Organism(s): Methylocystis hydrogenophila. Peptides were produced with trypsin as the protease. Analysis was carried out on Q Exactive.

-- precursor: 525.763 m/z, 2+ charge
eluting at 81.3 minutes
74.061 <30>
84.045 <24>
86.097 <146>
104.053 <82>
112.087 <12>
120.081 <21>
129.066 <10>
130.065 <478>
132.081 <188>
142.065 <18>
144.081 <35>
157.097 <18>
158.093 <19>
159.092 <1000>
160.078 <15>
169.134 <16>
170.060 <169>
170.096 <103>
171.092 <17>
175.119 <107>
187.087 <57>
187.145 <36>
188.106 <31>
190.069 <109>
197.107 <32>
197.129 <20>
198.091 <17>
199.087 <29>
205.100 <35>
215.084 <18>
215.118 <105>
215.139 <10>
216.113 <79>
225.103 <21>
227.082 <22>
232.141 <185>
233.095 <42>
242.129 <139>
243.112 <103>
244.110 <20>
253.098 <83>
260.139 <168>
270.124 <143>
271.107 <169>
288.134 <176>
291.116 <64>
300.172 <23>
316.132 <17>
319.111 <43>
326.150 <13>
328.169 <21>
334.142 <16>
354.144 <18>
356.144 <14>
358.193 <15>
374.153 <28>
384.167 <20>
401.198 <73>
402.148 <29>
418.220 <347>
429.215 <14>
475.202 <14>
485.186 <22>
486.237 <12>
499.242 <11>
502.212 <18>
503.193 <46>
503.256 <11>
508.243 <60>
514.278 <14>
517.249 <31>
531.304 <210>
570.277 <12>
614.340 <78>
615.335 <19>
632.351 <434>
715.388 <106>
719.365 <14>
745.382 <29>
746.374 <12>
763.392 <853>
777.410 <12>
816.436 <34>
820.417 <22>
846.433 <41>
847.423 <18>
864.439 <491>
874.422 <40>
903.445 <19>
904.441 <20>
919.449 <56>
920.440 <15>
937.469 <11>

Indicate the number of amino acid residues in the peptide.
8 residues in total.

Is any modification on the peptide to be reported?
No.

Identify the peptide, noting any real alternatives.
WTMTIWGR (near certain, 99%)

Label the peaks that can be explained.
y1 175.119
y2 232.141
y3 418.220
y4 531.304
y5 632.351
y6 763.392
y7 864.439
b2 288.134
y1-NH3 158.093
y4-NH3 514.278
y5-H2O 614.340
y6-H2O 745.382
y7-H2O 846.433
b2-H2O 270.124
b4-H2O 502.212
a2 260.139
prec-NH3 2+ 517.249
TI-CO internal 187.145
TI-H2O internal 197.129
TM-CO internal 205.100
TM-H2O internal 215.084
TI internal 215.139
WG-CO internal 216.113
TM internal 233.095
WG internal 244.110
IW internal 300.172
TMT-H2O internal 316.132
TMT internal 334.142
imm. T 74.061
imm. L/I 86.097
imm. M 104.053
imm. R-NH3 112.087
imm. W 159.092

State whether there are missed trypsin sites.
None present.

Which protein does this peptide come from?
Methanol dehydrogenase (LMG27198_46080, A0A9W6LUK1, Methylocystis echinoides), residues 303 to 310; the same sequence is also encoded elsewhere (other genes: 3).

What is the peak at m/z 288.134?
The peak at m/z 288.134 comes from b2, that is, the first 2 residues (WT), charge 1+.